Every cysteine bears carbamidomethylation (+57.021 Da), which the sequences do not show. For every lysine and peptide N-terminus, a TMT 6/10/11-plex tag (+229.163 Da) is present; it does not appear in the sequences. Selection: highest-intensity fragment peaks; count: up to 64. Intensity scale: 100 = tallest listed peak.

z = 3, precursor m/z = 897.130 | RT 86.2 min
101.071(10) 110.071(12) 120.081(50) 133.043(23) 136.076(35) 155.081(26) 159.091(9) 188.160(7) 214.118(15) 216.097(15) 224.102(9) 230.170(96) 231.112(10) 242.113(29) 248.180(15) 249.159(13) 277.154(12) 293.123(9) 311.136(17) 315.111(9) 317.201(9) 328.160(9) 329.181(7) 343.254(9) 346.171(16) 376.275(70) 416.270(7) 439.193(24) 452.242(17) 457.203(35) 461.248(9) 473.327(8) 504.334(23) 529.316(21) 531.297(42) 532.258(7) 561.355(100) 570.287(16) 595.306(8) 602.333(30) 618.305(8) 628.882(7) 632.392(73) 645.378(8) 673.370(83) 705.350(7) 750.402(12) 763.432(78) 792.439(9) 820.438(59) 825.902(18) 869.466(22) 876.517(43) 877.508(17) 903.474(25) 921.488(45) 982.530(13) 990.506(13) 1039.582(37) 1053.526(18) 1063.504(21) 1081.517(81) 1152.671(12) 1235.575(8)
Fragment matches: y1 = 376.275, y2 = 504.334, y3 = 561.355, y4 = 632.392, y5 = 763.432, y6 = 876.517, y7 = 1039.582, y8 = 1152.671, b1 = 317.201, b2 = 416.270, b3 = 531.297, b4 = 602.333, b5 = 673.370, b6 = 820.438, b7 = 921.488, b8 = 1081.517, b7-H2O = 903.474, b8-H2O = 1063.504, a5 = 645.378, a6 = 792.439, a8 = 1053.526, internal PG = 155.081, internal SQ = 216.097, internal PGS-H2O = 224.102, internal PGS = 242.113, internal LY-CO = 249.159, internal LY = 277.154, internal CPG = 315.111, internal SQL = 329.181, internal PGSSQ = 457.203, internal PGSSQL = 570.287, imm. Q = 101.071, imm. F = 120.081, imm. C(cam) = 133.043, imm. Y = 136.076, intact tag = 230.170
Assignment: SVDAAFTCPGSSQLYIMAGQK, 99%
Mods: only the fixed ones
Formula: C112[13C]8H191N27[15N]2O36S2
Theoretical neutral mass: 2688.3657 Da
Backbone bonds with an ion: 16 of 20
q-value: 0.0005
Source protein: Hemopexin (HPX, Q3SZV7)
Order taken from the database: P9-Q13

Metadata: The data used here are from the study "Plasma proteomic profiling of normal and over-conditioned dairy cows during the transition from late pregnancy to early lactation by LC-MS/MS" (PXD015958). Species of origin: Bos taurus. Plasma proteins reduced (DTT), alkylated (IAA), acetone-precipitated, trypsin-digested, TMT 10plex labelled with a pooled internal standard (126); nano-LC C18 120 min gradient, Q Exactive Plus, positive mode, DDA Top8, HCD. Sample conditions: strain: Holstein; material: blood plasma. The enzyme used for digestion was trypsin. Tandem mass spectra were obtained on Q Exactive Plus.